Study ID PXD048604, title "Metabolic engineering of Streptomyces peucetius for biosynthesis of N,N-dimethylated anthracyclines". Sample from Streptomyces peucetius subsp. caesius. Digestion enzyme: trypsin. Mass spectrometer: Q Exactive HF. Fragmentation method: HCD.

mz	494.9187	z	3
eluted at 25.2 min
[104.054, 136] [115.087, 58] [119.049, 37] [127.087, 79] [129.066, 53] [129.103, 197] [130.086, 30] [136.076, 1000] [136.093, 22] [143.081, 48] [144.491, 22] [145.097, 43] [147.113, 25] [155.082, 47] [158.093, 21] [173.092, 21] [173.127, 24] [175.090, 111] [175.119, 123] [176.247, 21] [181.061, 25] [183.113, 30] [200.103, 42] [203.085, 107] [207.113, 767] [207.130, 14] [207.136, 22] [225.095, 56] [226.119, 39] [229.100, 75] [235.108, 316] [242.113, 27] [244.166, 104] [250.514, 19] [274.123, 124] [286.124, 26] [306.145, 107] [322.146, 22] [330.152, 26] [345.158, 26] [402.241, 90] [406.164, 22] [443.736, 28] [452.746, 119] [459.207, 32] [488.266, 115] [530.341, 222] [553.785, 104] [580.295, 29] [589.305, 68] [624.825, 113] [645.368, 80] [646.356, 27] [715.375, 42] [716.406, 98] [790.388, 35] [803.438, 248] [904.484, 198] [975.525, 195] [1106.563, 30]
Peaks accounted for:
ion	m/z
y_1	175.12
y_5	530.34
y_6	645.37
y_7	716.41
y_8	803.44
y_9	904.48
y_9++	452.75
y_10	975.53
y_10++	488.27
y_11	1106.56
y_11++	553.79
y_12++	589.31
y_13++	624.83
b_2	235.11
b_3	306.15
y_1-NH3	158.09
y_9-H2O++	443.74
y_12-H2O++	580.30
a_2	207.11
internal AA-CO	115.09
internal GA	129.07
internal AA	143.08
internal AT-CO	145.10
internal AT-H2O	155.08
internal AT	173.09
internal AM-CO	175.09
internal AM	203.09
internal AAM	274.12
internal AAMA	345.16
imm(M)	104.05
imm(Y)	136.08
Possible sequences:
1. AYAAMATSADKGAVR, very high, 99%
PTMs: none; Elemental formula: C62H103N19O21S; Monoisotopic mass: 1481.7297 Da; Mass error: +3.1 ppm; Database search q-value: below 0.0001; Protein's organism: Streptomyces peucetius; Precursor neutral mass: 1481.734 Da; Order not shown by the fragments: A1-Y2, K11-V14